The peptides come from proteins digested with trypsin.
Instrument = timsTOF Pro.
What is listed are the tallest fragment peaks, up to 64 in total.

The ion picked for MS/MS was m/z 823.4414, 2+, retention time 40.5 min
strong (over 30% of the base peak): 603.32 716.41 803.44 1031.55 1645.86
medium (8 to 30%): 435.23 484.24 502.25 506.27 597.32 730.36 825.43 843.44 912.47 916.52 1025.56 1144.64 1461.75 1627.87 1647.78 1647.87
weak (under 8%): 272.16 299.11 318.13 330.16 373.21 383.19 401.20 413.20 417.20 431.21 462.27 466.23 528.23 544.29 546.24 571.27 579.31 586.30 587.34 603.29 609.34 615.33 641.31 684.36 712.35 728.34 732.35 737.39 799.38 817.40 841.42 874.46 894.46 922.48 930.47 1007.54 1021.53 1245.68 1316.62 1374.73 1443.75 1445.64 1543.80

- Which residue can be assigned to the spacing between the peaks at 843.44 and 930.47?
  That is a gap of 87.03, so it matches serine (S) (residue mass 87.03).

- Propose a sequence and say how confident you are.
  1) LASETLDLSLPAPYR	very high, 99%

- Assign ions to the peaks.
  272.16 is b3, 318.13 is SET internal, 330.16 is TLD internal, 373.21 is a4, 383.19 is b4-H2O, 401.20 is b4, 431.21 is SETL internal, 435.23 is y3, 484.24 is b5-H2O, 502.25 is b5, 506.27 is y4, 586.30 is y5-NH3, 587.34 is a6, 597.32 is b6-H2O, 603.32 is y5, 615.33 is b6, 712.35 is b7-H2O, 716.41 is y6, 730.36 is b7, 803.44 is y7, 825.43 is b8-H2O, 843.44 is b8, 912.47 is b9-H2O, 916.52 is y8, 930.47 is b9, 1025.56 is b10-H2O, 1031.55 is y9, 1144.64 is y10, 1245.68 is y11, 1374.73 is y12, 1443.75 is y13-H2O, 1461.75 is y13
Probably co-isolated: FGIGMNTDHTLEEVGQQFSVTR (3+), giving 462.27 is y4, 737.39 is y6, 922.48 is y8, 1021.53 is y9